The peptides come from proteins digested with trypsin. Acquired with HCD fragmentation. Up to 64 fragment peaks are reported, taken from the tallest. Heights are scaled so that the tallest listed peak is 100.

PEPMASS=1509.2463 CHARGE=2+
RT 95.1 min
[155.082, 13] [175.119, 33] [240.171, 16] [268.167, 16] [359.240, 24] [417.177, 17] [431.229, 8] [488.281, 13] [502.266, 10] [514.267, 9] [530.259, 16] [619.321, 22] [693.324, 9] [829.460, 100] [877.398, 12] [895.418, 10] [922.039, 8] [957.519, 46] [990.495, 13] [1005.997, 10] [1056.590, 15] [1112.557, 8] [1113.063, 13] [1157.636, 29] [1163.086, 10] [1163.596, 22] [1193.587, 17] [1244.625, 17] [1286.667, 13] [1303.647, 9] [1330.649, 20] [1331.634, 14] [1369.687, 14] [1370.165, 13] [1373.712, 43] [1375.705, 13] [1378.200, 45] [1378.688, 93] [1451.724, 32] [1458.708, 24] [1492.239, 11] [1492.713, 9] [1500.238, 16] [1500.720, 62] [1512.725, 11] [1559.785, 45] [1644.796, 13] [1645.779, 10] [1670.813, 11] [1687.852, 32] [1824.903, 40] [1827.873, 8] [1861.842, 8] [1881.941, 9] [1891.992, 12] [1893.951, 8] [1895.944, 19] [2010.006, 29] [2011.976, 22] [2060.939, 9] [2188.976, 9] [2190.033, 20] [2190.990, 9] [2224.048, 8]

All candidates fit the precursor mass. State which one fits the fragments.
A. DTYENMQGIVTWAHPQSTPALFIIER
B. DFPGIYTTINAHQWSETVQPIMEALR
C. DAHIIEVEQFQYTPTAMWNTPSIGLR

DFPGIYTTINAHQWSETVQPIMEALR, choice B.

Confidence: 99%
Assigned peaks: 155.082 (int PG) | 175.119 (y1) | 268.167 (int PGI) | 359.240 (y3) | 417.177 (b4) | 431.229 (int PGIY) | 488.281 (y4) | 502.266 (a5) | 530.259 (b5) | 619.321 (y5) | 693.324 (b6) | 829.460 (y7) | 877.398 (b8-18) | 895.418 (b8) | 957.519 (y8) | 990.495 (b9-18) | 1056.590 (y9) | 1112.557 (y19^2) | 1113.063 (y19^2 13C) | 1157.636 (y10) | 1163.086 (y20^2) | 1163.596 (y20^2 13C) | 1193.587 (b11) | 1244.625 (y21^2) | 1286.667 (y11) | 1330.649 (b12) | 1369.687 (y24-17^2) | 1373.712 (y12) | 1378.200 (y24^2) | 1451.724 (y25^2) | 1458.708 (b13) | 1500.238 (precursor-18^2) | 1500.720 (precursor-17^2) | 1559.785 (y13) | 1644.796 (b14) | 1670.813 (y14-17) | 1687.852 (y14) | 1824.903 (y15) | 1895.944 (y16) | 2010.006 (y17)